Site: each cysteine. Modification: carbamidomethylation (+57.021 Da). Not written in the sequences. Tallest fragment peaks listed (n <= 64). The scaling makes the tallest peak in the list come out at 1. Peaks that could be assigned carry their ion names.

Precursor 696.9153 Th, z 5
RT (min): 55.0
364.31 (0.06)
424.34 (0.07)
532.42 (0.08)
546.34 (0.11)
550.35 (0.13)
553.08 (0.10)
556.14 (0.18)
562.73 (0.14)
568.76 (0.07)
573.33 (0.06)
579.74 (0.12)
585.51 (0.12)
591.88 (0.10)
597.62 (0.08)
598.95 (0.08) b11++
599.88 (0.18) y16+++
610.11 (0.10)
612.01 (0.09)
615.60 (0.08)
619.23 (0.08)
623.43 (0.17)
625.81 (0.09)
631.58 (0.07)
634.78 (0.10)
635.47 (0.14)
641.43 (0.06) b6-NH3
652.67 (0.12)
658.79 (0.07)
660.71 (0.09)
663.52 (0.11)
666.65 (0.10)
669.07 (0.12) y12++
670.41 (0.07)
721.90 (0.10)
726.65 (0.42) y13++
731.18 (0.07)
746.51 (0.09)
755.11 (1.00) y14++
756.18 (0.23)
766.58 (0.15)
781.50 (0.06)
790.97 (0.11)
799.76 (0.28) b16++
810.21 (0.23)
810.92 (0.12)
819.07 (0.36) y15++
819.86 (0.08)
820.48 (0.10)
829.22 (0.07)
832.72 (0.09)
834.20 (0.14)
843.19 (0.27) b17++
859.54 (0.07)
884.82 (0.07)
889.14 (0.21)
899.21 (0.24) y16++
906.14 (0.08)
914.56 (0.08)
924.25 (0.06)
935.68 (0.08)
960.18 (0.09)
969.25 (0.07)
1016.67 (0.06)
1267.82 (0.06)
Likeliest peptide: VQSTELCAGHLAGGTDSCQGDSGGPLVCFEKDK
ID confidence: good
Also possible: none close
Theoretical neutral mass: 3479.5392 Da
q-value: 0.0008
Measured neutral mass: 3479.540 Da
Order not shown by the fragments: V1-L11, A12-D16, S22-K33

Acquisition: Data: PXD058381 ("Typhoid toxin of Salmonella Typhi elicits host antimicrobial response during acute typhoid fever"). Material from Homo sapiens was analysed. Sample details: material: blood plasma, immunodepleted of 14 abundant proteins. The peptides come from proteins digested with trypsin. Mass spectrometer: LTQ Orbitrap Elite. Fragmentation method: CID. Fragments were measured at unit resolution, so match them within 0.5 m/z.